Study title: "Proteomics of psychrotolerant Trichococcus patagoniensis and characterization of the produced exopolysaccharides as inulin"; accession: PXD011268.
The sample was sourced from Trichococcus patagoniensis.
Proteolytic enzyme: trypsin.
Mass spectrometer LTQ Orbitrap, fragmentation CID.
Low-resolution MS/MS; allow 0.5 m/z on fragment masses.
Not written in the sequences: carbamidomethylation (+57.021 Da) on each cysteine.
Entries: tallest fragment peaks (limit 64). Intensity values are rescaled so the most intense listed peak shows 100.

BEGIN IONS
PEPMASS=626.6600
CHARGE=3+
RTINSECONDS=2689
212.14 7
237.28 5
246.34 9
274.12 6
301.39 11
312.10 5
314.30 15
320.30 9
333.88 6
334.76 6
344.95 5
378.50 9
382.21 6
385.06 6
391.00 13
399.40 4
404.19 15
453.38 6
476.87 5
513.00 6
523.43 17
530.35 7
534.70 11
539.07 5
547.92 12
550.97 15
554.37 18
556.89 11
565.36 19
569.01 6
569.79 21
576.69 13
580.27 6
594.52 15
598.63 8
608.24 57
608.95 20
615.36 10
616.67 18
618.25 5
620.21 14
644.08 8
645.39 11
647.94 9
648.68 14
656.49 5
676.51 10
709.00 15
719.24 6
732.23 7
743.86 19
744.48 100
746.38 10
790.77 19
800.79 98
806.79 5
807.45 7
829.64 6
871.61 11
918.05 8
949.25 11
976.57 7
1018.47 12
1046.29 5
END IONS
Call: NYLVELGEKLAAEDEGK [high, 90%]
Modifications: none
Formula: C82H132N20O30
Monoisotopic mass: 1876.9418 Da
Intensity explained: 27%
From protein: UTP--glucose-1-phosphate uridylyltransferase (C8U37_106133, A0A2T5IMF1)
Ion assignments: y(7) 719.24, y(14)++ 744.48, y(15)++ 800.79, b(3) 391.00, b(6) 732.23, b(10)++ 580.27